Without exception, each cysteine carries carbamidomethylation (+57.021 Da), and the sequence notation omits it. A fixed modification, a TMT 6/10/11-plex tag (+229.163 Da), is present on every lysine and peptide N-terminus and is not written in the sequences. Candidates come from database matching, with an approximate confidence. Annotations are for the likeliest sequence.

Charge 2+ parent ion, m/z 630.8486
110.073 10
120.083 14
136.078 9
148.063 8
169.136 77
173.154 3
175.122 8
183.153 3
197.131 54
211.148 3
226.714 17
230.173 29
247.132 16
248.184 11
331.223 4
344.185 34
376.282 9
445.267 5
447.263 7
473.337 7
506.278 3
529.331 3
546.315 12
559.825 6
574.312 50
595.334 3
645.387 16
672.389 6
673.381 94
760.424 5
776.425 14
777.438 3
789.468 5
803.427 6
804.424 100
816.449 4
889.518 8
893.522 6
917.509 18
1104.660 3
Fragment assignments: 148.063 [y1] | 169.136 [int PV-CO] | 183.153 [int IP-CO] | 197.131 [int PV] | 211.148 [int IP] | 230.173 [intact tag] | 247.132 [y2] | 331.223 [b1] | 344.185 [y3] | 445.267 [b2] | 546.315 [a3] | 574.312 [b3] | 645.387 [a4] | 673.381 [b4] | 776.425 [a5] | 777.438 [a5 13C] | 804.424 [b5] | 889.518 [a6] | 917.509 [b6]
Suggested sequence: TNEVMIPVE
Confidence: 99%
PTMs: only the fixed ones; Formula: C52[13C]4H94N11[15N]O18S; Precursor mass error: +15.2 ppm; Explained intensity: 79%; Cleavages seen: 8 of 8; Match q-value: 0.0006; Observed mass: 1259.683 Da; Order not shown by the fragments: none

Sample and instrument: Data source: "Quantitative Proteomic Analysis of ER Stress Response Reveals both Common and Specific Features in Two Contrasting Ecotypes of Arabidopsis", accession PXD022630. The analysed material came from Arabidopsis thaliana. Recorded for this sample: material: whole seedlings. enzyme=trypsin. Mass spectrometer Q Exactive, fragmentation HCD.